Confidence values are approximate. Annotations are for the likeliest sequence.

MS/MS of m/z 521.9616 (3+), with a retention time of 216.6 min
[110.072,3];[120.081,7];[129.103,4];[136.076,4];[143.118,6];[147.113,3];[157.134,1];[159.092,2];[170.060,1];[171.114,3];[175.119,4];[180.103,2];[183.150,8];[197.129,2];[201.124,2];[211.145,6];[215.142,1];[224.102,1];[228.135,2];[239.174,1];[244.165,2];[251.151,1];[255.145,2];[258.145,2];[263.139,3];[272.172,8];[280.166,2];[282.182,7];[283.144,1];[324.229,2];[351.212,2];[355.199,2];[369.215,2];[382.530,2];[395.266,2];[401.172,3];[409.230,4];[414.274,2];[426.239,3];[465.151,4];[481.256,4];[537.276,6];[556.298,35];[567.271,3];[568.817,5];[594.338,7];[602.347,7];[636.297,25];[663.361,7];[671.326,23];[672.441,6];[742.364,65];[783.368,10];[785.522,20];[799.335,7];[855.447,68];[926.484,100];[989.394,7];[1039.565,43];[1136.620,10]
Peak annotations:
175.119  y1 +R
272.172  y2 +P
409.230  y3 +H
556.298  y4 +F
671.326  y5 +D
742.364  y6 +A
855.447  y7 +L
926.484  y8 +A
1039.565  y9 +L
1136.620  y10 +P
568.817  y10 2+
171.114  b2 +GL
255.145  y2-NH3
143.118  a2
183.150  int PL-CO
211.145  int PL
258.145  int LGS
282.182  int PLA
355.199  int LGSP
369.215  int SPLA
395.266  int PLAL
110.072  Imm-H
120.081  Imm-F
Putative IDs:
  GLLGSPLALADFHPR: 0.99
PTMs: none
Elemental formula: C72H114N20O19
Monoisotopic mass: 1562.8569 Da
Explained intensity: 72%
Bonds covered: 11 of 14
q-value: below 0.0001
Order taken from the database: G1-L2, L3-S5

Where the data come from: Species listed for the study: Homo sapiens and Toxoplasma gondii RH. Sample details: strain: RH AP2XII-1 mAID / AP2XI-2 mAID; material: infected human foreskin fibroblast cells; genotype: AP2XII-1 and AP2XI-2 conditional double knockdown (auxin-inducible degron); treatment: indole-3-acetic acid (AP2 depletion); time: 48 h; medium: DMEM with 10% fetal bovine serum. Protein digestion was performed with trypsin. Mass spectrometer used: Q Exactive HF.